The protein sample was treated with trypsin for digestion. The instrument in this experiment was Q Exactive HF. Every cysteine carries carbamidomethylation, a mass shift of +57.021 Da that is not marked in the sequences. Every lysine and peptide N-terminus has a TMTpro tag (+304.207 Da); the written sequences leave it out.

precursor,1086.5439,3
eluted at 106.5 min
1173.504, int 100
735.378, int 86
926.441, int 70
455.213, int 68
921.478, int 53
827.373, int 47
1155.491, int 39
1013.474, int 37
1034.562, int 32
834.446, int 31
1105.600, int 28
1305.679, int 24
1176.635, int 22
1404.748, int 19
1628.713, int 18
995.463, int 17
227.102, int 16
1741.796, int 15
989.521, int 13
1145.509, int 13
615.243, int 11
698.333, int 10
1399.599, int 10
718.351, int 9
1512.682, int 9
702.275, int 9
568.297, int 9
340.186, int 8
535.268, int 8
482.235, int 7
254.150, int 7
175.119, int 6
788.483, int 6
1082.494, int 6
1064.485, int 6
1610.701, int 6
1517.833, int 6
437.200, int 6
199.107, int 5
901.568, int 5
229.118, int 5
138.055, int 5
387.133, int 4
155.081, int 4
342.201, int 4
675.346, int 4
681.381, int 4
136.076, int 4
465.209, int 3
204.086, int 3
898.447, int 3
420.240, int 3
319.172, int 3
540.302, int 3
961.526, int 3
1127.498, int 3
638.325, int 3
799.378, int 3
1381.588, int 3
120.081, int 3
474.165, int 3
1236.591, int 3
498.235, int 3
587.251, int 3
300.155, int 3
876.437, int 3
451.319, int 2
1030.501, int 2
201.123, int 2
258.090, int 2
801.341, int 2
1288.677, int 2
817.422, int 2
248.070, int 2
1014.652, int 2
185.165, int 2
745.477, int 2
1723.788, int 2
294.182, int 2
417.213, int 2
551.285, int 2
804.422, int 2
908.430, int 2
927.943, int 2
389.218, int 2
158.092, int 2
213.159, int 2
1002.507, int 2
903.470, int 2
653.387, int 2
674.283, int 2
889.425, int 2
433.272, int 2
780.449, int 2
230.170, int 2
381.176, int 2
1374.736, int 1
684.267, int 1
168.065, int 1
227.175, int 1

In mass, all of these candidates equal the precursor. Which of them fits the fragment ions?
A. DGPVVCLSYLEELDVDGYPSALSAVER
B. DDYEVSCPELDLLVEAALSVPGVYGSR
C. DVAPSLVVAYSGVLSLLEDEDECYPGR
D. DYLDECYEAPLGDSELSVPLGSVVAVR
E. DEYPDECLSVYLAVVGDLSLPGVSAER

B (DDYEVSCPELDLLVEAALSVPGVYGSR). Ion types: b and y; matched: 2 for A, 22 for B, 3 for C, 2 for D and 3 for E.

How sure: 99%
Annotation:
ion	m/z
Y immonium	136.076
internal PG	155.081
y1-NH3+	158.092
y1+	175.119
internal LV-CO	185.165
internal PE-CO	199.107
internal LS	201.123
internal LV	213.159
internal PE	227.102
internal LL	227.175
internal EV	229.118
internal SC	248.070
internal VPG	254.150
internal CP	258.090
internal VEA	300.155
y3+	319.172
internal PEL	340.186
internal LDL	342.201
internal CPE	387.133
internal PGVY	417.213
b1+	420.240
internal PELD	455.213
y4-NH3+	465.209
internal SCPE	474.165
y4+	482.235
b2+	535.268
internal PELDL	568.297
y6+	638.325
internal PELDLL	681.381
b3+	698.333
y7-NH3+	718.351
y7+	735.378
a4+	799.378
y8-NH3+	817.422
b4+	827.373
y8+	834.446
a5+	898.447
y9-H2O+	903.470
b5-H2O+	908.430
y9+	921.478
b5+	926.441
b6-H2O+	995.463
b6+	1013.474
y10+	1034.562
y11+	1105.600
a7+	1145.509
b7-H2O+	1155.491
b7+	1173.504
y12+	1176.635
y13+	1305.679
b9-H2O+	1381.588
b9+	1399.599
y14+	1404.748
b10+	1512.682
y15+	1517.833